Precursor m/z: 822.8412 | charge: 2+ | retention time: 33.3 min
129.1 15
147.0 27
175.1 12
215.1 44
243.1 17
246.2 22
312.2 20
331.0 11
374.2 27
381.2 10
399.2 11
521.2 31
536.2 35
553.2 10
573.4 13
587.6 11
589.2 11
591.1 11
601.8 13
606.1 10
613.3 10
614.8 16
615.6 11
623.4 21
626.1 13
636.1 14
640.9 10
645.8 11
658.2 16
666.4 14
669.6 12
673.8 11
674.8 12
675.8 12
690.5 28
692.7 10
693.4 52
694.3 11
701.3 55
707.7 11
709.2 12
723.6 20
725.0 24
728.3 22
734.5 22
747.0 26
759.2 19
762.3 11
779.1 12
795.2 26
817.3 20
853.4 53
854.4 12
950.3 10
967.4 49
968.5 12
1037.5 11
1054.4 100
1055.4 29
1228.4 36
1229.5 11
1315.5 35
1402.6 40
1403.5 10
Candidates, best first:
1. EISSC[+71.0371]SNC[+57.0215]GDFQAR, 0.90
Monoisotopic mass: 1643.6668 Da
Precursor error: +0.6 ppm
Intensity explained: 51%
Bonds covered: 11 of 13
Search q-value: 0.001
Residues the ladder does not order: E1-I2, G9-D10
Annotated peaks: 175.1 (y1), 215.1 (a2), 243.1 (b2), 246.2 (y2), 312.2 (b3-18), 374.2 (y3), 399.2 (b4-18), 521.2 (y4), 591.1 (b5), 614.8 (y10^2), 658.2 (y11^2), 693.4 (y6), 694.3 (y6 13C), 853.4 (y7), 854.4 (y7 13C), 967.4 (y8), 968.5 (y8 13C), 1054.4 (y9), 1055.4 (y9 13C), 1228.4 (y10), 1229.5 (y10 13C), 1315.5 (y11), 1402.6 (y12), 1403.5 (y12 13C)

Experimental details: Protease: trypsin. How were the spectra acquired? On Orbitrap Fusion, using HCD. MS2 resolution: low (0.5 m/z tolerance).